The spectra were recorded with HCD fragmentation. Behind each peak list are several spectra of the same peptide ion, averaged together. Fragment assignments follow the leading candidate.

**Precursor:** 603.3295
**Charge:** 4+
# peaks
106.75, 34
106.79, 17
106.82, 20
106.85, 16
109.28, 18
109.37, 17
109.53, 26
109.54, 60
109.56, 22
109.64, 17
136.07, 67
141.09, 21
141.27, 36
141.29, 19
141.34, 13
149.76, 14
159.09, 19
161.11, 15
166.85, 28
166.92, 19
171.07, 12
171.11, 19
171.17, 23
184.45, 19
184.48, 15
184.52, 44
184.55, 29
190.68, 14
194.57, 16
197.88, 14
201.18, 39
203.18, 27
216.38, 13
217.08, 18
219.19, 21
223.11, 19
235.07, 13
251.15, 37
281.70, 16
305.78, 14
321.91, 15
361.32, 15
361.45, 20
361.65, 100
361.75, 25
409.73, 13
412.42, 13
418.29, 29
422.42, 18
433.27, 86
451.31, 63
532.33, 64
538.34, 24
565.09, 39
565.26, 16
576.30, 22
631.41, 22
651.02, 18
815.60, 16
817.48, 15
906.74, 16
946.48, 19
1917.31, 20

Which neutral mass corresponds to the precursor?
Taking the proton mass 1.00728 off the m/z and then multiplying by 4 gives 2409.289 Da.

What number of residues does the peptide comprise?
The peptide has 16 residues.

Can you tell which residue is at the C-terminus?
The residue is lysine (K).

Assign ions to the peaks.
imm. Y 136.07 | b(1) 433.27 | y(1) 451.31 | b(2) 532.33 | y(2) 538.34 | y(7)++ 576.30 | b(3) 631.41 | b(5) 817.48 | b(6) 946.48

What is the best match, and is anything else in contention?
[iTRAQ8plex]-QVVADELLSYTDSFSK[iTRAQ8plex] [99%]

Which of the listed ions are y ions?
y1, y2 and y7.

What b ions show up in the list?
b1, b2, b3, b5 and b6.